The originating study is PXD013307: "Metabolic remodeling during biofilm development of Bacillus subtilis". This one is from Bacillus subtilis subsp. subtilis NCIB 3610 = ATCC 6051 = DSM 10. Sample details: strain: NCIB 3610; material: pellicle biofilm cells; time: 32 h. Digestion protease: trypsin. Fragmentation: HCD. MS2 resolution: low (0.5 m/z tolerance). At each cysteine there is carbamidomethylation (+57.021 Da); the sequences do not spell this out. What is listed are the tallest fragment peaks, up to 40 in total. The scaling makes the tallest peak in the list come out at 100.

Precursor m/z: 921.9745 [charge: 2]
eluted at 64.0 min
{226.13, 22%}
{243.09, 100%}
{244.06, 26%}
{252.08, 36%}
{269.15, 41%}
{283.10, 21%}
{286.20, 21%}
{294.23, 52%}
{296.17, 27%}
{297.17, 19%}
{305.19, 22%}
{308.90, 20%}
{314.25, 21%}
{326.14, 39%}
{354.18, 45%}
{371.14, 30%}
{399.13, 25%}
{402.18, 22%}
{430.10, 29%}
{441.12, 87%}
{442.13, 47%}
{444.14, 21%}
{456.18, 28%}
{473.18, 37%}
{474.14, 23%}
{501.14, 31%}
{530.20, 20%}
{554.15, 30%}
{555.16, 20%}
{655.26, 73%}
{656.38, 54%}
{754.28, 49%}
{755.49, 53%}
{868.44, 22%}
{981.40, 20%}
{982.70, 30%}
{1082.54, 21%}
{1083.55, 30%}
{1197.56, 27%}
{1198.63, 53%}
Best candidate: ANGAGFGADTNIVTIFFK (0.99)
Modified residues: none
Monoisotopic mass: 1841.9312 Da
Intensity explained: 47%
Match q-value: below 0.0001
Taxon: Bacillus subtilis
Order not fixed by the main ion series: A1-G3, F6-A8, N11-I12, F17-K18
Marked peaks:
mz,ion
226.13,b(3)-NH3
243.09,b(3)
286.20,a(4)
294.23,y(2)
296.17,b(4)-H2O
314.25,b(4)
354.18,b(5)-NH3
371.14,b(5)
441.12,y(3)
501.14,b(6)-NH3
554.15,y(4)
655.26,y(5)
754.28,y(6)
981.40,y(8)
1082.54,y(9)
1197.56,y(10)